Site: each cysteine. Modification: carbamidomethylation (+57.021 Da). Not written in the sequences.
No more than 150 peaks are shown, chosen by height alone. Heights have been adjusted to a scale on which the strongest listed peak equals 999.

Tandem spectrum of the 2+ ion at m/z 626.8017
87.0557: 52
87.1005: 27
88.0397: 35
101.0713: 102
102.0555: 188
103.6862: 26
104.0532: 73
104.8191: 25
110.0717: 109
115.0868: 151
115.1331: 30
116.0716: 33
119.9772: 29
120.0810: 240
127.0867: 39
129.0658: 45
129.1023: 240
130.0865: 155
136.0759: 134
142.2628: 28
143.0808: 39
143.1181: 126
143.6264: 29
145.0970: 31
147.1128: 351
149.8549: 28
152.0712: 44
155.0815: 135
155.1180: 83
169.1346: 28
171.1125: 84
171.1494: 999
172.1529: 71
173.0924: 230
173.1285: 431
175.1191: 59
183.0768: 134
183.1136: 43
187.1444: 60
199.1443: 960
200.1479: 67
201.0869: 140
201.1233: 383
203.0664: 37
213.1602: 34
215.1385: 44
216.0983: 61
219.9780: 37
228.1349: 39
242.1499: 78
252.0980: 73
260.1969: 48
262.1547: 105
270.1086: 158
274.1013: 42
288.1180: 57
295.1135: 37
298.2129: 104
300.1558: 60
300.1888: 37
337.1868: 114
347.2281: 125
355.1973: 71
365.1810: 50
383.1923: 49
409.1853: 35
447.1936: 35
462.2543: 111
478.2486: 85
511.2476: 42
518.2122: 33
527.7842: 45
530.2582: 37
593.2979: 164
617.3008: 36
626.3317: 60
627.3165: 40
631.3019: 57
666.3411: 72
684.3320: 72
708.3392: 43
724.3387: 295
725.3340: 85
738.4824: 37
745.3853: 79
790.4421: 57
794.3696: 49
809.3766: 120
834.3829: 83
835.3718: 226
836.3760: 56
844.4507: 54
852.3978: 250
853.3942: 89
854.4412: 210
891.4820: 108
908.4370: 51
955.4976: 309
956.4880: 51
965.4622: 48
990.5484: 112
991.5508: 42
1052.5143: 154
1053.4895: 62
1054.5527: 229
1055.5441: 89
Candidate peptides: {"EASIQMMDSLK": "99%"}
Mods: none
Theoretical neutral mass: 1251.5839 Da
Mass error: +3.9 ppm
Share of listed intensity explained: 31%
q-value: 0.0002
Protein's organism: Anaerostipes caccae
Ion assignments: y1 = 147.1128, y2 = 260.1969, y3 = 347.2281, y4 = 462.2543, y5 = 593.2979, y6 = 724.3387, y7 = 852.3978, y9 = 1052.5143, b2 = 201.0869, b3 = 288.1180, y1-H2O = 129.1023, y1-NH3 = 130.0865, y7-H2O = 834.3829, y7-NH3 = 835.3718, b2-H2O = 183.0768, b3-H2O = 270.1086, b4-H2O = 383.1923, b5-H2O = 511.2476, a1 = 102.0555, a2 = 173.0924, internal MDSL = 447.1936, immonium D = 88.0397, immonium Q = 101.0713, immonium M = 104.0532, y7-NH3 iso1 = 836.3760, y7 iso1 = 853.3942

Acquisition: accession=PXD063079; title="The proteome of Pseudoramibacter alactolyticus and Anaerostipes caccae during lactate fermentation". Organisms in this study: Anaerostipes caccae and Pseudoramibacter alactolyticus. The sample: material: cells; time: mid-exponential phase. Digestion protease: trypsin. Setup: Q Exactive, HCD.